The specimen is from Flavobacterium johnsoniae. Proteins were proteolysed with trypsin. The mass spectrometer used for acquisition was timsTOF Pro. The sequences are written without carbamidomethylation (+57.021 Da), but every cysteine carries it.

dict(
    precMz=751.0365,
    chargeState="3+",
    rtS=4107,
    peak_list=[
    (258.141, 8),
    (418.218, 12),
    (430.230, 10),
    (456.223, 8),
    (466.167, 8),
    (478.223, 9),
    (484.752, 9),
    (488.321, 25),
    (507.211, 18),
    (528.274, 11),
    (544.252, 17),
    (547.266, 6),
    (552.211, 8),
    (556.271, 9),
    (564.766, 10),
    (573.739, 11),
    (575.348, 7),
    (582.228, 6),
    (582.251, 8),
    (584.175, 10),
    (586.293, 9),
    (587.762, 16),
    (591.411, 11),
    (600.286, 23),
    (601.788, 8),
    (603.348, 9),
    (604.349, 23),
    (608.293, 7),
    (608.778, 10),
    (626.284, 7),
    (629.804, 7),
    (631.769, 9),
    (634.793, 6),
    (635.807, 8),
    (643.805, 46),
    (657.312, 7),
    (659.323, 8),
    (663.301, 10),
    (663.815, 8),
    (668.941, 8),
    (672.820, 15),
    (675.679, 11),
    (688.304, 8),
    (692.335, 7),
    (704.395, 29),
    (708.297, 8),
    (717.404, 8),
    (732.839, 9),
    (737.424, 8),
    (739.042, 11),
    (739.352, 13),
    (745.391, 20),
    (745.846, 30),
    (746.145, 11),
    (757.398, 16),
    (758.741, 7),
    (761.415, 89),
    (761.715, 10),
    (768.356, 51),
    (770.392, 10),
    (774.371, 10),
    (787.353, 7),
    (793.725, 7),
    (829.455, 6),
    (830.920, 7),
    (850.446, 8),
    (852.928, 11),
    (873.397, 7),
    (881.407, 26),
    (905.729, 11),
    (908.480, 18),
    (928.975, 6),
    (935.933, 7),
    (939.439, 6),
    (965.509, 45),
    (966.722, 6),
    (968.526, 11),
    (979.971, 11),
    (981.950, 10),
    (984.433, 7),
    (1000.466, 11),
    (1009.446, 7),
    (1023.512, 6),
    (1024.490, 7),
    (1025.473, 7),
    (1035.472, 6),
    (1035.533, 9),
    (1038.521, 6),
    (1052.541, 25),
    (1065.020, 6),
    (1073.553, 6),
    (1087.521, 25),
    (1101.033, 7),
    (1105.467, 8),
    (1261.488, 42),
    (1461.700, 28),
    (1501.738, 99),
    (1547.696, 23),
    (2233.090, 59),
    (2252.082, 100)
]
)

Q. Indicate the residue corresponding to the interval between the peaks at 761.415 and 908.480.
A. Observed difference: 147.065. Matching residue: phenylalanine (F). Residue mass: 147.068.

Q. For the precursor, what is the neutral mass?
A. First m/z − 1.00728, then × 3: 2250.088 Da.

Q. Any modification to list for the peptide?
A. No, there is none to report.

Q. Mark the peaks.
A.
488.321  y4
603.348  y5 +D
704.395  y6 +T
761.415  y7 +G
908.480  y8 +F
965.509  y9 +G
1052.541  y10 +S
258.141  b2 +EK
850.446  b7
564.766  b9^2 +YD
600.286  b10^2 +A
643.805  b11^2 +S
745.846  b13^2 +GF
1547.696  b14 +G
774.371  b14^2
692.335  y13-18^2
717.404  b6-18
634.793  b11-18^2
663.301  b12-18^2
873.397  b16-18^2
507.211  int LDYD

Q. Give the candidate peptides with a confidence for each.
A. EKHNLLDYDASGFGTDLSIR - 99%

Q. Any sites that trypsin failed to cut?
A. Yes, 1: after K2.

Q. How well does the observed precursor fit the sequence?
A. Error in ppm: -1.8 (calculated m/z 751.0378).